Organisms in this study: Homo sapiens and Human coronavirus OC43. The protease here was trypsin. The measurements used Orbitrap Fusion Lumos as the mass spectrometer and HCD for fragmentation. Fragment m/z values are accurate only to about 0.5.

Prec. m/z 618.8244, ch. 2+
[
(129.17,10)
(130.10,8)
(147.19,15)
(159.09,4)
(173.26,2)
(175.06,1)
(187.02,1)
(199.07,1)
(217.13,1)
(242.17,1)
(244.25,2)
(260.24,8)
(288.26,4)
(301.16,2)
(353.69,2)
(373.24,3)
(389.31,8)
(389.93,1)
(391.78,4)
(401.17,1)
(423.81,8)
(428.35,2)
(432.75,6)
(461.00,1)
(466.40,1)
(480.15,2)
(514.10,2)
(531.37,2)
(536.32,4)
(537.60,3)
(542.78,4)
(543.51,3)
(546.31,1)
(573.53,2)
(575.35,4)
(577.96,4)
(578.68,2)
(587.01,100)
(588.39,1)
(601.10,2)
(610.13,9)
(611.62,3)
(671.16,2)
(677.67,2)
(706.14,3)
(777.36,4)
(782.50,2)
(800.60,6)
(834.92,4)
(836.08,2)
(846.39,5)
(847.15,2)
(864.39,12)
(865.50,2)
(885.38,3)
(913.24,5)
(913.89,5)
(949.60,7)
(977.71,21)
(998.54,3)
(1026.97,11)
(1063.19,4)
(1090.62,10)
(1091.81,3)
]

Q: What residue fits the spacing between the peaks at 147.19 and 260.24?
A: Subtraction gives 113.05, which matches the residue mass of leucine or isoleucine (L/I) (113.08).

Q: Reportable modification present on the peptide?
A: Yep: oxidation on M5.

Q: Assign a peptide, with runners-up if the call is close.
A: RAAEM[+15.9949]MASLLK
Chance of being right: 95%

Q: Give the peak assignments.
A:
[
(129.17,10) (a1 or y1-H2O)
(130.10,8) (none)
(147.19,15) (y1)
(159.09,4) (none)
(173.26,2) (none)
(175.06,1) (none)
(187.02,1) (none)
(199.07,1) (none)
(217.13,1) (none)
(242.17,1) (none)
(244.25,2) (none)
(260.24,8) (y2)
(288.26,4) (none)
(301.16,2) (none)
(353.69,2) (none)
(373.24,3) (y3)
(389.31,8) (none)
(389.93,1) (none)
(391.78,4) (none)
(401.17,1) (none)
(423.81,8) (none)
(428.35,2) (none)
(432.75,6) (none)
(461.00,1) (none)
(466.40,1) (none)
(480.15,2) (none)
(514.10,2) (none)
(531.37,2) (none)
(536.32,4) (none)
(537.60,3) (none)
(542.78,4) (none)
(543.51,3) (none)
(546.31,1) (none)
(573.53,2) (none)
(575.35,4) (b5)
(577.96,4) (none)
(578.68,2) (none)
(587.01,100) (none)
(588.39,1) (none)
(601.10,2) (none)
(610.13,9) (precursor-H2O++)
(611.62,3) (none)
(671.16,2) (none)
(677.67,2) (none)
(706.14,3) (none)
(777.36,4) (b7)
(782.50,2) (none)
(800.60,6) (none)
(834.92,4) (none)
(836.08,2) (none)
(846.39,5) (b8-H2O)
(847.15,2) (none)
(864.39,12) (b8)
(865.50,2) (b8 13C)
(885.38,3) (none)
(913.24,5) (none)
(913.89,5) (none)
(949.60,7) (a9)
(977.71,21) (b9)
(998.54,3) (none)
(1026.97,11) (none)
(1063.19,4) (none)
(1090.62,10) (b10)
(1091.81,3) (b10 13C)
]

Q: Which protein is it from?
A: Kinesin-1 heavy chain (KIF5B, P33176, Homo sapiens), residues 550 to 560.

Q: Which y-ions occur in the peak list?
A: y1, y2 and y3.

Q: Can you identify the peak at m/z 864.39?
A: At m/z 864.39: b8, corresponding to the first 8 residues (RAAEMMAS), charge 1+.